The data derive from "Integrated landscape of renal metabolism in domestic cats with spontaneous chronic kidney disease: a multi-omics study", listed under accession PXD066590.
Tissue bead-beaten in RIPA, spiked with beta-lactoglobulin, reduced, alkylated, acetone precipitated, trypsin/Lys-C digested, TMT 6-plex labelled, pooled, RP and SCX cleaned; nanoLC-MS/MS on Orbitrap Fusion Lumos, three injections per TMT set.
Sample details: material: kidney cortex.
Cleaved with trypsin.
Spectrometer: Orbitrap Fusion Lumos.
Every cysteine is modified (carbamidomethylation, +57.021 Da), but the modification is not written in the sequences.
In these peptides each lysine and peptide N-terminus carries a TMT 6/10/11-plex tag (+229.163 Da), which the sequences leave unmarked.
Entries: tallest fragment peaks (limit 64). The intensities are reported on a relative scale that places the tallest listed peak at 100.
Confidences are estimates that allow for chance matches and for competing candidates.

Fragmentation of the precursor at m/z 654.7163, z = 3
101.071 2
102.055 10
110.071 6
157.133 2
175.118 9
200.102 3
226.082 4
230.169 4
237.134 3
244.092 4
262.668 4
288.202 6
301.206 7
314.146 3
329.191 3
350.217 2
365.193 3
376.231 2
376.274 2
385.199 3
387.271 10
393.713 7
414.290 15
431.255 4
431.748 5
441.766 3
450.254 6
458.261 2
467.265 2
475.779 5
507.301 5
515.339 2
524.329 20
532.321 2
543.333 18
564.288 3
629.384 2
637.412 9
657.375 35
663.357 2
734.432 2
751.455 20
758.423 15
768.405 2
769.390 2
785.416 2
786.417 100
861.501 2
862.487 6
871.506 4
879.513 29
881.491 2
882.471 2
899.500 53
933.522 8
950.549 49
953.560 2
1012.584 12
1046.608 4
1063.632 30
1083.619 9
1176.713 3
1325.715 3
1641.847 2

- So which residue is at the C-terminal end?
  R, that is, arginine.

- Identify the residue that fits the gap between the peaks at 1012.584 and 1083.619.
  A difference of 71.035 is observed; it matches alanine (A), residue mass 71.037.

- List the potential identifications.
  AIENELLAQNIHVIR - confident

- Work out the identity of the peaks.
  Q immonium = 101.071, E immonium = 102.055, H immonium = 110.071, y1 = 175.118, int(AQ) = 200.102, int(EN-H2O) = 226.082, cleaved tag = 230.169, int(HV) = 237.134, int(EN) = 244.092, y4^2 = 262.668, y2 = 288.202, b1 = 301.206, int(AQN) = 314.146, int(IHV) = 350.217, int(NIH) = 365.193, y6^2 = 376.231, y3 = 387.271, b2 = 414.290, y7-NH3^2 = 431.748, y8-NH3^2 = 467.265, y8^2 = 475.779, y4-NH3 = 507.301, a3 = 515.339, y4 = 524.329, y9^2 = 532.321, b3 = 543.333, a4 = 629.384, y5 = 637.412, b4 = 657.375, y6-NH3 = 734.432, y6 = 751.455, a5 = 758.423, b5-H2O = 768.405, b5-NH3 = 769.390, b5 = 786.417, y7-NH3 = 862.487, a6 = 871.506, y7 = 879.513, b6-H2O = 881.491, b6-NH3 = 882.471, b6 = 899.500, y8-NH3 = 933.522, y8 = 950.549, b7 = 1012.584, y9-NH3 = 1046.608, y9 = 1063.632, b8 = 1083.619, y10 = 1176.713, b10 = 1325.715

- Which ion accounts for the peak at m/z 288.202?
  The signal at m/z 288.202 corresponds to y2, namely the last 2 residues (IR), charge 1+.

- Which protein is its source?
  Glutathione synthetase (GSS, A0ABI8A7W8), residues 222 to 236.